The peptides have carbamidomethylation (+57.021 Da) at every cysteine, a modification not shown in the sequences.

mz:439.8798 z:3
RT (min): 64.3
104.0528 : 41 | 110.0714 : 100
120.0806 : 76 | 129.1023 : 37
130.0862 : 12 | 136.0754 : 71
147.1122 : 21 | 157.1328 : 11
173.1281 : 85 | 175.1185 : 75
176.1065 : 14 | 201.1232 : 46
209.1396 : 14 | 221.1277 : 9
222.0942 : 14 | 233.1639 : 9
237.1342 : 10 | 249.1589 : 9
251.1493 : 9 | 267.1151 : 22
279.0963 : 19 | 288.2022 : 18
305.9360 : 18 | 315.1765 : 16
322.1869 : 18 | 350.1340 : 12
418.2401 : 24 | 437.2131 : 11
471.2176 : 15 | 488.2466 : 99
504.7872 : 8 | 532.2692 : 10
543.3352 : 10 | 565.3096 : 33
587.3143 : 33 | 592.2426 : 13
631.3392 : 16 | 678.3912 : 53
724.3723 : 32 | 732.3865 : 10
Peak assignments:
mz,ion
175.1185,y1
488.2466,y4
587.3143,y5
724.3723,y6
471.2176,y4-NH3
267.1151,a2
209.1396,internal HV-CO
237.1342,internal HV
251.1493,internal LH
279.0963,internal YD
322.1869,internal ALH
350.1340,internal YDA
437.2131,internal DALH
104.0528,immonium M
110.0714,immonium H
136.0754,immonium Y
Sequence: MYDALHVPTDR [probable]
Calculated mass: 1316.6183 Da | Protein match: UTP--glucose-1-phosphate uridylyltransferase (A0A3Q0KM39) | Location: 79-89 | Neutral mass: 1316.618 Da | Order not shown by the fragments: M1-L5, P8-D10

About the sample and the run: The sample was taken from Schistosoma mansoni. Adult worms perfused from mice at 45 days, fixed in RNAlater, microdissected; sonicated, RapiGest denaturation, reduction/alkylation, trypsin digestion; nano-LC-MS/MS DDA on Q Exactive HF, Orbitrap Fusion (CID/HCD) or Q Exactive (geLC). Sample conditions: material: male head; time: adult, 45 days after mouse infection; sex: male. Cleavage enzyme: trypsin.